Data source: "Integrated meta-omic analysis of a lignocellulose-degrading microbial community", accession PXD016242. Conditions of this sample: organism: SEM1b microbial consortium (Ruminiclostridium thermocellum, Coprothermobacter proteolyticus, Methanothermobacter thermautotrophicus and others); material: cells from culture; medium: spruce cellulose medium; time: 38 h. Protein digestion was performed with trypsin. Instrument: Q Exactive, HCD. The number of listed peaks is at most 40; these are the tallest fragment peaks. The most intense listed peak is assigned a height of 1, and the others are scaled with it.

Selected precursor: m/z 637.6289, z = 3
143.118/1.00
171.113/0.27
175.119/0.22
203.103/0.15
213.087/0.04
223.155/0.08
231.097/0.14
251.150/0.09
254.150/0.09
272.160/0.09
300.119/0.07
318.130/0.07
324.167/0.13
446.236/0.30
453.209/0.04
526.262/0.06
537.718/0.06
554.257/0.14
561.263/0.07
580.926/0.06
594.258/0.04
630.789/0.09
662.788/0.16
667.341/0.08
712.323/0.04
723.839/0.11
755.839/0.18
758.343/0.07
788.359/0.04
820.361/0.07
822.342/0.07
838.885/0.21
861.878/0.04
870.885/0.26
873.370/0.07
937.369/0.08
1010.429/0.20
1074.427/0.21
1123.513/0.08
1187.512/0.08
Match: GITESVHIHDNM[+15.9949]DGVDR, confident
Mods: oxidation on M12 | Calculated mass: 1909.8588 Da | Error: +3.2 ppm | Intensity explained: 95% | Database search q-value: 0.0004 | Observed mass: 1909.865 Da
Matched peaks:
mz,ion
143.118,a2+
171.113,b2+
175.119,y1+
203.103,internal TE-CO
213.087,internal TE-H2O
223.155,internal HI-CO
231.097,internal TE
251.150,internal HI
254.150,b3-H2O+
272.160,b3+
300.119,internal TES-H2O
318.130,internal TES
324.167,internal SVH
446.236,y4+
453.209,internal ESVH
537.718,y9++
561.263,y5+
580.926,y15+++
594.258,y10++
630.789,y11-CH4SO++
662.788,y11++
712.323,y12++
723.839,y13-CH4SO++
755.839,y13++
758.343,y7-CH4SO+
788.359,y14-CH4SO++
820.361,y14++
822.342,y7+
838.885,y15-CH4SO++
861.878,y15-H2O++
870.885,y15++
873.370,y8-CH4SO+
937.369,y8+
1010.429,y9-CH4SO+
1074.427,y9+
1123.513,y10-CH4SO+
1187.512,y10+